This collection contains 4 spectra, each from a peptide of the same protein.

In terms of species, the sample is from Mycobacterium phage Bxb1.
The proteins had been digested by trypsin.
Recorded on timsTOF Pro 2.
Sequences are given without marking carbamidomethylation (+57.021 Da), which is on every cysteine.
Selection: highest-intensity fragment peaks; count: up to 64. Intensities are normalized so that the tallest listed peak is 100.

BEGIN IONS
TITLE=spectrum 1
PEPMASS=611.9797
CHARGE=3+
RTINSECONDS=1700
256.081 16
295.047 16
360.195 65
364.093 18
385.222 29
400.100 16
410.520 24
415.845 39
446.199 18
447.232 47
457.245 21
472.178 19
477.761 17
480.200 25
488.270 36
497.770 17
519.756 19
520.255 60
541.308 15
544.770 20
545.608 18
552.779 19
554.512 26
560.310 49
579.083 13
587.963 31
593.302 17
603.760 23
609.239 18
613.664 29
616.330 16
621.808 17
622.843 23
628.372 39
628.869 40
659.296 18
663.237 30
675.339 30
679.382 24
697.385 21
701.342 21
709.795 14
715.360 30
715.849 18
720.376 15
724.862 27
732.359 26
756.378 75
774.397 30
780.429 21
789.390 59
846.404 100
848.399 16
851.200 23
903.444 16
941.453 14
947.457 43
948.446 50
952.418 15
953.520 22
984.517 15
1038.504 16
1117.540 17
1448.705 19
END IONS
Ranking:
1) ATTITAGTGLTGGGDLSANR: 99%
Ions assigned:
| m/z | ion |
|---|---|
| 846.40 | y9 |
| 756.38 | b9-H2O |
| 360.20 | y3 |
| 789.39 | y8 |
| 560.31 | y5 |
| 447.23 | y4 |
| 947.46 | y10 |
| 488.27 | b5 |
| 774.40 | b9 |
| 675.34 | y6 |
| 715.36 | y16-H2O²⁺ |
| 732.36 | y7 |
| 715.85 | y16-NH3²⁺ |
| 1117.54 | y12 |
| 616.33 | b7 |
| 541.31 | b6-H2O |

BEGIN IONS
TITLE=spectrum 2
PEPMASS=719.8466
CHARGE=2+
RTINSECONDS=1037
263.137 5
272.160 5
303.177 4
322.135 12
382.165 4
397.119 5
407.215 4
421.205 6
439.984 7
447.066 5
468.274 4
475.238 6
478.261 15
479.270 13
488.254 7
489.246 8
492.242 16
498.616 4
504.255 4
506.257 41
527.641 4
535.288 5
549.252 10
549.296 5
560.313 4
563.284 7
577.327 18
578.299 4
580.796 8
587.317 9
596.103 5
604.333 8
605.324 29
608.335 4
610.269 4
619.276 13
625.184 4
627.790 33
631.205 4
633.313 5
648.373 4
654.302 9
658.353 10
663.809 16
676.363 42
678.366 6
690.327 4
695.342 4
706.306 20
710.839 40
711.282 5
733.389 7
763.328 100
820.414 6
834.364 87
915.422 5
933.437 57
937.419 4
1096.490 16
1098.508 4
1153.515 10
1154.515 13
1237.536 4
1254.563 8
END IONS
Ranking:
1) LATGYVAGSDNSGAR: 99%
Ions assigned:
| m/z | ion |
|---|---|
| 763.33 | y8 |
| 834.36 | y9 |
| 933.44 | y10 |
| 676.36 | b7 |
| 506.26 | b5 |
| 710.84 | precursor-H2O²⁺ |
| 627.79 | y13²⁺ |
| 605.32 | b6 |
| 706.31 | y7 |
| 577.33 | a6 |
| 1096.49 | y11 |
| 478.26 | a5 |
| 619.28 | y6 |
| 1154.52 | y12+i |
| 322.14 | int. TGY |
| 658.35 | b7-H2O |
| 1153.52 | y12 |
| 654.30 | y14-H2O²⁺ |
| 587.32 | b6-H2O |
| 1254.56 | y13 |
| 733.39 | b8 |
| 820.41 | b9 |
| 421.21 | int. TGYV |
| 915.42 | y10-H2O |
| 263.14 | int. YV |
| 382.17 | y8²⁺ |
| 1237.54 | y13-NH3 |
| 303.18 | y3 |

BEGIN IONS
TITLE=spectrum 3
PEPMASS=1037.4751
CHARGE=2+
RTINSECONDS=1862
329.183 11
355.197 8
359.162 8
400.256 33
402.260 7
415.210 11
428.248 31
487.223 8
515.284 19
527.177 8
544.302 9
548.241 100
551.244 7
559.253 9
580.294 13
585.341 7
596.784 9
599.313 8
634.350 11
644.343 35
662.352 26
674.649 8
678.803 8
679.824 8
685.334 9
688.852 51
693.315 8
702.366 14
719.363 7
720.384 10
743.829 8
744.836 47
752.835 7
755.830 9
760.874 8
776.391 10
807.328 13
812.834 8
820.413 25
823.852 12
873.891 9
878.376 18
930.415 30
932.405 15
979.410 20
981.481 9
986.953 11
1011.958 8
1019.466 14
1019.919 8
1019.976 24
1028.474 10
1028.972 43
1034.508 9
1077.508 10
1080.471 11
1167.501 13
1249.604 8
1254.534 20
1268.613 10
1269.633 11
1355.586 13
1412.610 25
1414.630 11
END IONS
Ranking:
1) TLNVSFGTSSTTACVGNDSR: 99%
Ions assigned:
| m/z | ion |
|---|---|
| 548.24 | y5 |
| 1028.97 | precursor-NH3²⁺ |
| 644.34 | b6-H2O |
| 400.26 | a4 |
| 428.25 | b4 |
| 930.42 | y18²⁺ |
| 662.35 | b6 |
| 820.41 | b8 |
| 1412.61 | y14 |
| 979.41 | y9 |
| 1254.53 | y12 |
| 515.28 | b5 |
| 878.38 | y8 |
| 807.33 | y7 |
| 1167.50 | y11 |
| 1355.59 | y13 |
| 823.85 | y16²⁺ |
| 634.35 | a6 |
| 329.18 | b3 |
| 986.95 | y19²⁺ |
| 1080.47 | y10 |
| 1028.47 | precursor-H2O²⁺ |
| 1077.51 | b11-H2O |
| 359.16 | y3-H2O |
| 1249.60 | b13-H2O |
| 719.36 | b7 |

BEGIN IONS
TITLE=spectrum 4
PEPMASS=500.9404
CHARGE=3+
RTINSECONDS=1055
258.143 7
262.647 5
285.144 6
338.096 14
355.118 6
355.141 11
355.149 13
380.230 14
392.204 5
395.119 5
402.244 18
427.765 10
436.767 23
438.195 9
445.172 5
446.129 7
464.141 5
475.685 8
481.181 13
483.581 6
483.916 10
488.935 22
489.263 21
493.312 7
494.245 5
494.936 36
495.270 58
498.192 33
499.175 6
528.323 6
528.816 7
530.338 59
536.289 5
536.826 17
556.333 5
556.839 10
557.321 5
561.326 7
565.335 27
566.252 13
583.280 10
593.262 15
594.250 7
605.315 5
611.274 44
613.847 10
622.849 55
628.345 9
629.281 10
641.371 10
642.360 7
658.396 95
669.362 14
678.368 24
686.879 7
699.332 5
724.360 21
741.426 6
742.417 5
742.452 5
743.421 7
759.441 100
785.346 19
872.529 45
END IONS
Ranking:
1) QQDGSILTQKQVR: 99%
Ions assigned:
| m/z | ion |
|---|---|
| 759.44 | y6 |
| 658.40 | y5 |
| 530.34 | y4 |
| 495.27 | precursor-NH3³⁺ |
| 622.85 | y11²⁺ |
| 872.53 | y7 |
| 611.27 | b6-H2O |
| 494.94 | precursor-H2O³⁺ |
| 498.19 | b5-H2O |
| 565.34 | y10²⁺ |
| 678.37 | y12-NH3²⁺ |
| 436.77 | y7²⁺ |
| 724.36 | b7-H2O |
| 402.24 | y3 |
| 536.83 | y9²⁺ |
| 380.23 | y6²⁺ |
| 613.85 | y11-H2O²⁺ |
| 629.28 | b6 |
| 641.37 | y5-NH3 |
| 427.77 | y7-H2O²⁺ |
| 258.14 | int. GSI |
| 493.31 | y8²⁺ |
| 686.88 | y12²⁺ |
| 741.43 | y6-H2O |
| 499.18 | b5-NH3 |
| 605.32 | b11-H2O²⁺ |
| 742.42 | y6-NH3 |
| 556.33 | y10-H2O²⁺ |

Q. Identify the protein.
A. Minor tail protein gp31 C-terminal domain-containing protein (4, Q9B0B7).

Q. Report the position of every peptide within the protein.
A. QQDGSILTQKQVR (29-41), ATTITAGTGLTGGGDLSANR (247-266), TLNVSFGTSSTTACVGNDSR (267-286), LATGYVAGSDNSGAR (314-328).

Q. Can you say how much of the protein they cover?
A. covered=68; length=356 residues; coverage=19%